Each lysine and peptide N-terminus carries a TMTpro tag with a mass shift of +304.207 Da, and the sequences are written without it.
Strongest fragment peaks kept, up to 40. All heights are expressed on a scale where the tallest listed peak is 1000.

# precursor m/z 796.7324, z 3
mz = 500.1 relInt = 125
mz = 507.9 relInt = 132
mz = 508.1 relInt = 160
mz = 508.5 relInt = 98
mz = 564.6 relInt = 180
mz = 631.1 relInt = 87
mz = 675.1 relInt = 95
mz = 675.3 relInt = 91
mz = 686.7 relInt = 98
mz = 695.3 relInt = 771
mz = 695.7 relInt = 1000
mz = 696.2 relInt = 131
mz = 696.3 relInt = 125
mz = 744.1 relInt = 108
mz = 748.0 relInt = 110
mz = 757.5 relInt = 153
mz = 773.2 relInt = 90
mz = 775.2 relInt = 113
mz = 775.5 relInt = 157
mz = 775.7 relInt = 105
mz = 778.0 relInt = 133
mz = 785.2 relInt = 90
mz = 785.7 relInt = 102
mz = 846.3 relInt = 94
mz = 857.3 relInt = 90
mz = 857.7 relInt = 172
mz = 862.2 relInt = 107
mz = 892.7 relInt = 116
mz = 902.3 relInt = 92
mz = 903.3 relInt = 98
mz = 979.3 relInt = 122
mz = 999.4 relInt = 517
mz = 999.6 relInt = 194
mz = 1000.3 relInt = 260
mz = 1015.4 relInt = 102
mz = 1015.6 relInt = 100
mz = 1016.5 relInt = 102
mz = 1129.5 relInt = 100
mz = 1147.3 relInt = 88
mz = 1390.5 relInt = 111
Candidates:
1. SAFYEILNM(ox)PNLNEEQR, 90%
Modified residues: oxidation on M9; Elemental formula: C98[13C]7H163N25[15N]2O34S; Bonds covered: 6 of 16; Organism: Staphylococcus aureus; Precursor neutral mass: 2387.175 Da; Specificity: one end was not made by the enzyme; Residues whose order the peaks leave open: S1-Y4, E5-I6, N8-M9, P10-L12, N13-E14, E15-R17
Interpreted peaks:
m/z 500.1: y8++
m/z 631.1: y10++
m/z 675.1: y5+
m/z 695.7: b9++
m/z 744.1: y12++ or b10++
m/z 773.2: b4+
m/z 857.7: b12++
m/z 902.3: y7+ or b5+
m/z 979.3: b14++
m/z 999.4: y8+
m/z 1015.4: b6+

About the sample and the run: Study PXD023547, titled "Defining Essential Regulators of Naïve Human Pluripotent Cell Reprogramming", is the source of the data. The material is from Homo sapiens. The study identifies regulators of human primed-to-naïve pluripotent stem cell reprogramming using a genome-wide CRISPR screen. The mass spectrometry part uses qPLEX-RIME to compare chromatin-bound interactors of the PRC1.3 subunit PCGF3 in primed cells, primed cells after 48 hours in 5i/L/A reprogramming medium, naïve cells and primed cells lacking PCGF3/5, multiplexed with TMT 16-plex. Sample details: material: pluripotent stem cell chromatin; extract: anti-PCGF3+5 chromatin immunoprecipitation (RIME). Digestion enzyme: trypsin. How were the spectra acquired? On Orbitrap Fusion Lumos, using CID. MS2 resolution: low (0.5 m/z tolerance).